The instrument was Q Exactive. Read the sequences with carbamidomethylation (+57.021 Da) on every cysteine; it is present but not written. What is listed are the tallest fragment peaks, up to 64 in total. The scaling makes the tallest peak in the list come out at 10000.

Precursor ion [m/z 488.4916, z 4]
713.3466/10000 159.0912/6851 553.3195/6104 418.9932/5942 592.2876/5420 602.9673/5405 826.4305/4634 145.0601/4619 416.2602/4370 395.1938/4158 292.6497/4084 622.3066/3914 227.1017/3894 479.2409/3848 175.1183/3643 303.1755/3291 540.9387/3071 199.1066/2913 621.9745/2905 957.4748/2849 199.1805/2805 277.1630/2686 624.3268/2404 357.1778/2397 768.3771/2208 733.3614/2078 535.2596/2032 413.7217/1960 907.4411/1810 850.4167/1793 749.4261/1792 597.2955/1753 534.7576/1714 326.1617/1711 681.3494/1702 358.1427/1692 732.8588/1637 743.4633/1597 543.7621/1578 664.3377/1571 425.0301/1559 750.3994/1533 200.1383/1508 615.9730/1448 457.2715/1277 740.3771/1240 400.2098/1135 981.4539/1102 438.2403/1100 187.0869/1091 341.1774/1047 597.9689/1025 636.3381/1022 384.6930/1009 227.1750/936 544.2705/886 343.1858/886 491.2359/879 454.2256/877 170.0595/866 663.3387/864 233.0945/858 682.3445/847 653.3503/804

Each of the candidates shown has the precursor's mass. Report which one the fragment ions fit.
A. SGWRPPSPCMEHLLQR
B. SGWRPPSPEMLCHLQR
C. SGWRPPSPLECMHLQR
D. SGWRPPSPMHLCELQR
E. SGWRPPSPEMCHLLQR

Option: B; peptide: SGWRPPSPEMLCHLQR. b and y ion matches: 16 for A, 24 for B, 18 for C, 16 for D and 20 for E.

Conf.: 0.99
Assignments: 145.0601 -> b2 | 159.0912 -> imm. W | 175.1183 -> y1 | 199.1066 -> internal PE-CO | 227.1017 -> internal PE | 277.1630 -> y4++ | 292.6497 -> b5++ | 303.1755 -> y2 | 341.1774 -> b6++ | 343.1858 -> internal WR | 357.1778 -> y5++ | 358.1427 -> internal PEM | 384.6930 -> b7++ | 395.1938 -> y9+++ | 400.2098 -> internal GWR | 413.7217 -> y6++ | 416.2602 -> y3 | 438.2403 -> internal RPPS | 479.2409 -> y7++ | 534.7576 -> y8-H2O++ | 535.2596 -> y8-H2O++ isotope | 540.9387 -> y13+++ | 543.7621 -> y8++ | 544.2705 -> y8++ isotope | 553.3195 -> y4 | 592.2876 -> y9++ | 602.9673 -> y14+++ | 621.9745 -> y15+++ | 622.3066 -> y15+++ isotope | 653.3503 -> a6 | 663.3387 -> b6-H2O | 681.3494 -> b6 | 682.3445 -> b6 isotope | 713.3466 -> y5 | 732.8588 -> y12++ | 733.3614 -> y12++ isotope | 740.3771 -> a7 | 768.3771 -> b7 | 826.4305 -> y6 | 957.4748 -> y7